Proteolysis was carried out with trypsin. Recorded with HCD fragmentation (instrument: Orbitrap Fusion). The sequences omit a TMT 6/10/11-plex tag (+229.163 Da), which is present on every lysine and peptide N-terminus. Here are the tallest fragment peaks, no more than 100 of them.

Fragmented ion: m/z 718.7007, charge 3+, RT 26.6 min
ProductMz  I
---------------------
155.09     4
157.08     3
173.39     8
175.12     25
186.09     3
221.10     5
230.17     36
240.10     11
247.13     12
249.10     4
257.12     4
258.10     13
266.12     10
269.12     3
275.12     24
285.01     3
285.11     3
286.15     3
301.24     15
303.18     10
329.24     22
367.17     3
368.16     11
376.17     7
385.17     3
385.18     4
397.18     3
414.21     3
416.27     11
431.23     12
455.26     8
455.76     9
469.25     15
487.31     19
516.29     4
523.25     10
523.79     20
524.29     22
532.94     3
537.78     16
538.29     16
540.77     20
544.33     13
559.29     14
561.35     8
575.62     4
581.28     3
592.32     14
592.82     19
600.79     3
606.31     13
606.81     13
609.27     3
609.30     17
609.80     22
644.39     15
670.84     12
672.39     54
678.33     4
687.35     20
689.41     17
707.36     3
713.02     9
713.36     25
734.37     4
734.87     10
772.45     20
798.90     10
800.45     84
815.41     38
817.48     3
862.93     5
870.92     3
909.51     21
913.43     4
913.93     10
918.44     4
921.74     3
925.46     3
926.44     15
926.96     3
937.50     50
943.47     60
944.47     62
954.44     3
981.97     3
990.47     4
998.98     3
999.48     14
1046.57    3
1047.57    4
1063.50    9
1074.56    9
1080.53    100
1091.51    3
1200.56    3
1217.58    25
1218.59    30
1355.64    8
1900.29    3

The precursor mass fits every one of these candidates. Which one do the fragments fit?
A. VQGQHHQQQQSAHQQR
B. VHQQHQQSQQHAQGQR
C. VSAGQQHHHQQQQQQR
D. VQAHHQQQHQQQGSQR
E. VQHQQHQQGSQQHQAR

Choose C, VSAGQQHHHQQQQQQR.

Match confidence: 0.99
Fragment annotation:
y1: 175.12
int(GQ): 186.09
whole tag: 230.17
int(HH-28): 247.13
int(QQ): 257.12
int(QH): 266.12
int(HH): 275.12
y2-17: 286.15
a1: 301.24
y2: 303.18
b1: 329.24
int(QQQ): 385.18
y3-17: 414.21
b2: 416.27
y3: 431.23
b7^2+: 469.25
b3: 487.31
b8^2+: 537.78
b8^2+ 13C: 538.29
y8^2+: 540.77
b4: 544.33
y4: 559.29
b9^2+: 606.31
b9^2+ 13C: 606.81
y9^2+: 609.30
y9^2+ 13C: 609.80
a5: 644.39
b5: 672.39
y5: 687.35
prec-17^3+: 713.02
b11^2+: 734.37
a6: 772.45
b6: 800.45
y6: 815.41
a7: 909.51
y15^2+: 913.43
y15^2+ 13C: 913.93
y7-17: 926.44
b7: 937.50
y7: 943.47
y7 13C: 944.47
b15-17^2+: 981.97
a8: 1046.57
a8 13C: 1047.57
y8-17: 1063.50
b8: 1074.56
y8: 1080.53
y9-17: 1200.56
y9: 1217.58
y9 13C: 1218.59